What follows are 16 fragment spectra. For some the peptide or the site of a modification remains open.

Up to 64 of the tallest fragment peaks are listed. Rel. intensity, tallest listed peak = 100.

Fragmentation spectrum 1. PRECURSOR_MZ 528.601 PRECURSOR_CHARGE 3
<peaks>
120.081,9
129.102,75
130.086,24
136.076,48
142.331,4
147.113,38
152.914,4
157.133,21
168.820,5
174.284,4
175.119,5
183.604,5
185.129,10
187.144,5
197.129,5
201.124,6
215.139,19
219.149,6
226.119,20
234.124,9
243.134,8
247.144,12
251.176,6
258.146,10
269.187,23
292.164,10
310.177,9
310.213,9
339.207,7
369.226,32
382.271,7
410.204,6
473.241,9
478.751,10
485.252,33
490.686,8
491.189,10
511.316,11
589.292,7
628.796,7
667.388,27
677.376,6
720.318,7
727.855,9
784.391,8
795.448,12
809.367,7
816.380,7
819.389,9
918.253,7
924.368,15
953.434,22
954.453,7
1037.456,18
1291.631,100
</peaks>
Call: KYPQLHDEVYYK at M+1
Certainty: 0.99
Also possible: -
Fragment ions: 129.102 is y1-18, 130.086 is y1-17, 136.076 is imm. Y, 147.113 is y1, 292.164 is b2, 310.177 is y2, 339.207 is internal PQL, 473.241 is y3, 628.796 is b10-17^2, 727.855 is y11^2, 816.380 is y6, 953.434 is y7, 1291.631 is y10

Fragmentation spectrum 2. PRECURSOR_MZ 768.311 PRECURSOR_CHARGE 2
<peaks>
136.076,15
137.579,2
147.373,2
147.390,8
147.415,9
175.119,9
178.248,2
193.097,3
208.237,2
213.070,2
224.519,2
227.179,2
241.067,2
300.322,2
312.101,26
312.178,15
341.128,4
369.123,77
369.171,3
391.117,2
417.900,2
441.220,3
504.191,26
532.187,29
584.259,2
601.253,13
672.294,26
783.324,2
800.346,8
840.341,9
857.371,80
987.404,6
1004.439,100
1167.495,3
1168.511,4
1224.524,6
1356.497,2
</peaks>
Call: C(pyrocam)PAGYFGQAC(cam)EHR
Certainty: 0.75
Also possible: -
Fragment ions: 136.076 is imm. Y, 175.119 is y1, 213.070 is a2, 241.067 is b2, 312.101 is b3, 312.178 is y2, 341.128 is a4, 369.123 is b4, 441.220 is y3, 504.191 is a5, 532.187 is b5, 584.259 is y9^2, 601.253 is y4, 672.294 is y5, 783.324 is y6-17, 800.346 is y6, 840.341 is y7-17, 857.371 is y7, 987.404 is y8-17, 1004.439 is y8, 1167.495 is y9, 1224.524 is y10

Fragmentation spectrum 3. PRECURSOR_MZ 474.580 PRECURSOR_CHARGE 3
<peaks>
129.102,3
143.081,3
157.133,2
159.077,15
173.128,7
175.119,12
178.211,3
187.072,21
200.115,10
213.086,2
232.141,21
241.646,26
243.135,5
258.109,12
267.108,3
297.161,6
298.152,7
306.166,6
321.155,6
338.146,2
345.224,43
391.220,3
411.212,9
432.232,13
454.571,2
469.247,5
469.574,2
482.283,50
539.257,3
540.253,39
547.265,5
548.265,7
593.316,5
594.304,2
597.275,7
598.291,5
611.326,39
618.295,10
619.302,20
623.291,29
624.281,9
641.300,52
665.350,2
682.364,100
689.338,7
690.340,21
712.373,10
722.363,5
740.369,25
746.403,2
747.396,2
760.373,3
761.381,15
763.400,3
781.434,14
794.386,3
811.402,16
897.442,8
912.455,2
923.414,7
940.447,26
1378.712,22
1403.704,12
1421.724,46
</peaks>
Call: (carb)-RPNETVAEHIGR
Certainty: 0.80
Also possible: -
Fragment ions: 175.119 is y1, 200.115 is b1, 232.141 is y2, 241.646 is y4^2, 267.108 is internal EH, 306.166 is y5^2, 321.155 is b5^2, 338.146 is internal AEH, 345.224 is y3, 391.220 is y7^2, 411.212 is b3, 482.283 is y4, 539.257 is b9^2, 540.253 is b4, 593.316 is y5-18, 594.304 is y5-17, 611.326 is y5, 623.291 is b5-18, 641.300 is b5, 682.364 is y6, 712.373 is a6, 722.363 is b6-18, 740.369 is b6, 781.434 is y7, 794.386 is b7-17, 811.402 is b7, 912.455 is a8, 923.414 is b8-17, 940.447 is b8, 1421.724 is precursor

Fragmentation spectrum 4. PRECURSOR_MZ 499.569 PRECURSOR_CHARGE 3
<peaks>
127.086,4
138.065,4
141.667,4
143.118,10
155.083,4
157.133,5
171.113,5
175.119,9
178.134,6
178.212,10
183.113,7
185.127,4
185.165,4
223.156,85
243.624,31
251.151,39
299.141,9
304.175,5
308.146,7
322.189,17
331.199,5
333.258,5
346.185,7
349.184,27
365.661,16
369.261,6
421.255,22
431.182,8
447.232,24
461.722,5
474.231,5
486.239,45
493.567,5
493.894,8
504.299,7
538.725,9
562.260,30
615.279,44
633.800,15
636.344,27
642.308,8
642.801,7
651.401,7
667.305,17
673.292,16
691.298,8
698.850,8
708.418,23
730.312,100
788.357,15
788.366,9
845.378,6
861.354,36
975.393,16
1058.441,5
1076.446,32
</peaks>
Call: HIAVTNMN(deam)EHSSR
Certainty: 0.99
Also possible: -
Fragment ions: 143.118 is internal AV-28, 157.133 is internal IA-28, 171.113 is internal AV, 175.119 is y1, 185.127 is internal IA, 223.156 is a2, 243.624 is y4^2, 251.151 is b2, 299.141 is y5-18^2, 304.175 is b3-18, 308.146 is y5^2, 322.189 is b3, 349.184 is y3, 365.661 is y6^2, 421.255 is b4, 431.182 is y7^2, 486.239 is y4, 493.567 is precursor-18^3, 493.894 is precursor-17^3, 504.299 is b5-18, 538.725 is y9^2, 615.279 is y5, 636.344 is b6, 730.312 is y6, 861.354 is y7, 975.393 is y8, 1058.441 is y9-18, 1076.446 is y9

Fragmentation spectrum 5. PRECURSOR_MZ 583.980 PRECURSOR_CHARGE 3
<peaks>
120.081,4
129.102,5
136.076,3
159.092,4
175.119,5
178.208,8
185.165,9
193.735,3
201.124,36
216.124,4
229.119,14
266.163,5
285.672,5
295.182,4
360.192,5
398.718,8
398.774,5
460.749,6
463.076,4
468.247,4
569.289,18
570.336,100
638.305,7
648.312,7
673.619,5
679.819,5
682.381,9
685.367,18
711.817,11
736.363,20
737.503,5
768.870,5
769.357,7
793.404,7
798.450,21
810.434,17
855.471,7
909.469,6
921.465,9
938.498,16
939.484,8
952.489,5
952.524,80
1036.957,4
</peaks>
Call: HKN(deam)GVSSLQLDPIQGR
Certainty: 0.80
Also possible: -
Fragment ions: 175.119 is y1, 266.163 is b2, 285.672 is y5^2, 360.192 is y3, 570.336 is y5, 685.367 is y6, 798.450 is y7, 909.469 is y8-17, 952.489 is b9

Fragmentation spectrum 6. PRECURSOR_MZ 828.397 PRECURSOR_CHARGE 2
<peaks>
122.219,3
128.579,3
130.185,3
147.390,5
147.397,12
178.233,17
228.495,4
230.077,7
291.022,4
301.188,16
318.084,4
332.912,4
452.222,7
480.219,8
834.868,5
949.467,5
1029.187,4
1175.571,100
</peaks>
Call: DNLHPEGEFTDRPK at M+1
Certainty: 0.60
Also possible: -
Fragment ions: 230.077 is b2, 452.222 is a4, 480.219 is b4, 949.467 is y8, 1175.571 is y10

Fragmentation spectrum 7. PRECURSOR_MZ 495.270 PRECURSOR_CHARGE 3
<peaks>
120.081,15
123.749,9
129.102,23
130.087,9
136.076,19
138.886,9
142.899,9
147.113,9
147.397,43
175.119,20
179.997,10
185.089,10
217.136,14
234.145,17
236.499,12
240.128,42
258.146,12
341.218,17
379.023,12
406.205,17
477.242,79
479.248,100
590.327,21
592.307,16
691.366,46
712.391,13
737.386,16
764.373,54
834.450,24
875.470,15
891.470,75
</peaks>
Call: RANHIGPFLASGSR at M+1
Certainty: 0.99
Also possible: -
Fragment ions: 120.081 is imm. F, 175.119 is y1, 240.128 is b4^2, 406.205 is y4, 477.242 is y5, 479.248 is b4, 590.327 is y6, 834.450 is y8, 875.470 is b8-18, 891.470 is y9

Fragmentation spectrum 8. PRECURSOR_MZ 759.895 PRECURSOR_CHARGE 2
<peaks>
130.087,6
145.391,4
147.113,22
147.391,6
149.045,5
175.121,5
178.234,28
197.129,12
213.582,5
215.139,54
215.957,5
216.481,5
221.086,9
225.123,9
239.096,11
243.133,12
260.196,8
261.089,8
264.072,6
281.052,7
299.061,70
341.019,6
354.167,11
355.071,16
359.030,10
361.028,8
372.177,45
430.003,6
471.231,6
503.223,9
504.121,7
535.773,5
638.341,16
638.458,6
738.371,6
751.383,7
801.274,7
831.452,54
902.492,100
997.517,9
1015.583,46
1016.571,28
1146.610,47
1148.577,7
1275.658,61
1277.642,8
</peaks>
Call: EIEMLAGRPC(cam)TLK at M+1
Certainty: 0.99
Also possible: -
Fragment ions: 130.087 is y1-17, 147.113 is y1, 215.139 is a2, 225.123 is b2-18, 243.133 is b2, 260.196 is y2, 261.089 is internal EM, 354.167 is b3-18, 372.177 is b3, 503.223 is b4, 638.341 is y11^2, 831.452 is y7, 902.492 is y8, 997.517 is b9, 1015.583 is y9, 1146.610 is y10, 1275.658 is y11

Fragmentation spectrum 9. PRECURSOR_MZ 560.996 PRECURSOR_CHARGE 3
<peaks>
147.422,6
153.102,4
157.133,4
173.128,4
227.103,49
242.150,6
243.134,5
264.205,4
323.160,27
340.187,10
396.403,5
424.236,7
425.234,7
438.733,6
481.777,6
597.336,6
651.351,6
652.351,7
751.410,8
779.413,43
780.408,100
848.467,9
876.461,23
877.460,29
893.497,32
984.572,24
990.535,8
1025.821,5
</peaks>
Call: IQQINVPALLDEAKK at M+1
Certainty: 0.60
Also possible: -
Fragment ions: 242.150 is b2, 597.336 is b5, 984.572 is y9

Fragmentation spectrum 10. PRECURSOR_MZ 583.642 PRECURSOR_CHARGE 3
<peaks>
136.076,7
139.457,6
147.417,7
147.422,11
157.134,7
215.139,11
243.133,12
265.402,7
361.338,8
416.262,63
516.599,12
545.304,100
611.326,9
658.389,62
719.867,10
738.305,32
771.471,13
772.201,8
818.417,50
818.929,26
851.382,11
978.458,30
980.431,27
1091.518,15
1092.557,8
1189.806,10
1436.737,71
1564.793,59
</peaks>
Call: LAQSQGEIEIIEGALR with a sodium ion in place of a proton (+21.982 Da); the site is not settled
Certainty: 0.90
Also possible: -
Fragment ions: 157.134 is a2, 215.139 is internal IE-28, 243.133 is internal IE, 416.262 is y4, 545.304 is y5, 611.326 is y11^2, 658.389 is y6, 771.471 is y7, 818.417 is y15^2, 978.458 is b9, 1436.737 is y13, 1564.793 is y14

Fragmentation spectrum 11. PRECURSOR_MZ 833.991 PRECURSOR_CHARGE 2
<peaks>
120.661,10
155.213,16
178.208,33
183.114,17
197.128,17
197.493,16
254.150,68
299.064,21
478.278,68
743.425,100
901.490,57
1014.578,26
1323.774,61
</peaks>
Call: VTAAPVLLGTPPAPPHK at M+1
Certainty: 0.90
Also possible: -
Fragment ions: 183.114 is b2-18, 197.128 is internal PV, 254.150 is b3-18, 478.278 is y4, 743.425 is y7, 901.490 is y9, 1014.578 is y10, 1323.774 is y13

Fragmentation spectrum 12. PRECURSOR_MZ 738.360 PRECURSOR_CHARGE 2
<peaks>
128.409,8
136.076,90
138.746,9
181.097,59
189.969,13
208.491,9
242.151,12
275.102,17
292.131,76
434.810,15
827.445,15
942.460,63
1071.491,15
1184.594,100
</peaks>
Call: YQLEN(deam)GAVTHQSK
Certainty: 0.90
Also possible: -
Fragment ions: 136.076 is imm. Y, 242.151 is internal QL, 275.102 is b2-17, 292.131 is b2, 827.445 is y8, 942.460 is y9, 1071.491 is y10, 1184.594 is y11

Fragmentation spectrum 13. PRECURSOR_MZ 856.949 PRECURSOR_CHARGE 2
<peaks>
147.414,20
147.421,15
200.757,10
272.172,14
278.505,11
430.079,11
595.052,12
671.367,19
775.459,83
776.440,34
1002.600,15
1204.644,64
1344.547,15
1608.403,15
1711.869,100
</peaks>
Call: IQEHSDQVPVGHIPR at M+1
Certainty: 0.90
Also possible: -
Fragment ions: 272.172 is y2, 775.459 is y7, 1204.644 is y11

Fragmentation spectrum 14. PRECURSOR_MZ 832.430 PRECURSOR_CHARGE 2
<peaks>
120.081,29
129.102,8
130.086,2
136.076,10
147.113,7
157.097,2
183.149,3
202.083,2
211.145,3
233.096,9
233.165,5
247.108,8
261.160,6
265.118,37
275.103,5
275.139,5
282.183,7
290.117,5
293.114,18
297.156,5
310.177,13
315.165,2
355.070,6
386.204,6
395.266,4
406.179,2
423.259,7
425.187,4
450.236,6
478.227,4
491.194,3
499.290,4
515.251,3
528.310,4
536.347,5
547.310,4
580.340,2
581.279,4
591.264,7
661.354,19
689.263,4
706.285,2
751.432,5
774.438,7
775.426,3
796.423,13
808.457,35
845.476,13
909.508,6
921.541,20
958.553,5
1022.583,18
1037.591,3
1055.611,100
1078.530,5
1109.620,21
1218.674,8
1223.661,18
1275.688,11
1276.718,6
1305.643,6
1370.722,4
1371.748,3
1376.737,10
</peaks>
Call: EYFNSTLGSQLLYK at M+1
Certainty: 0.90
Also possible: -
Fragment ions: 120.081 is imm. F, 129.102 is y1-18, 130.086 is y1-17, 136.076 is imm. Y, 147.113 is y1, 202.083 is internal NS, 265.118 is a2, 275.103 is b2-18, 293.114 is b2, 310.177 is y2, 386.204 is internal LGSQ, 423.259 is y3, 536.347 is y4, 751.432 is y6, 808.457 is y7, 921.541 is y8, 1022.583 is y9, 1109.620 is y10, 1223.661 is y11, 1370.722 is y12

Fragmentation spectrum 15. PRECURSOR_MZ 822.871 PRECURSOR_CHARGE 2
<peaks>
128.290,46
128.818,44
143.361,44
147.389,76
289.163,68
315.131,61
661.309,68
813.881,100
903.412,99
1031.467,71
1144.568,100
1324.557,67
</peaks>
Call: ANEADLQNQWAN(deam)NR
Certainty: 0.90
Also possible: -
Fragment ions: 289.163 is y2, 315.131 is b3, 661.309 is y5, 903.412 is y7, 1031.467 is y8

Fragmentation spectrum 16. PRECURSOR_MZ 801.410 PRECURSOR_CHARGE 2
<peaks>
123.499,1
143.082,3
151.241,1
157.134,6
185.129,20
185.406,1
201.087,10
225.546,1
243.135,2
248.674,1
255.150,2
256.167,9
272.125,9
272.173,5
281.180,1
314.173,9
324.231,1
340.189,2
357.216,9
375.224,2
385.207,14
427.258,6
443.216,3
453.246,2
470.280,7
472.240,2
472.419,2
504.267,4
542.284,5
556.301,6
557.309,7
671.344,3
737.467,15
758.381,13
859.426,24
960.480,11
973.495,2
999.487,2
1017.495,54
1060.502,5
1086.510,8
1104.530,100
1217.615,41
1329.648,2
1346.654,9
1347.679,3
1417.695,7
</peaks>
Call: LAAELSGTTSNSPTPR
Certainty: 0.99
Also possible: -
Fragment ions: 143.082 is internal AA, 157.134 is a2, 185.129 is b2, 201.087 is internal AE, 243.135 is internal EL, 255.150 is y2-17, 256.167 is b3, 272.125 is internal AAE, 272.173 is y2, 314.173 is internal AEL, 357.216 is a4, 385.207 is b4, 453.246 is y4-17, 470.280 is y4, 557.309 is y5, 671.344 is y6, 758.381 is y7, 859.426 is y8, 960.480 is y9, 999.487 is y10-18, 1017.495 is y10, 1086.510 is y11-18, 1104.530 is y11, 1217.615 is y12, 1329.648 is y13-17, 1346.654 is y13, 1417.695 is y14

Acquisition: The study covers Spodoptera frugiperda and Trichoplusia ni. Protein digestion was performed with trypsin. Fragment m/z values are singly charged equivalents where a charge could be assigned, and as recorded otherwise.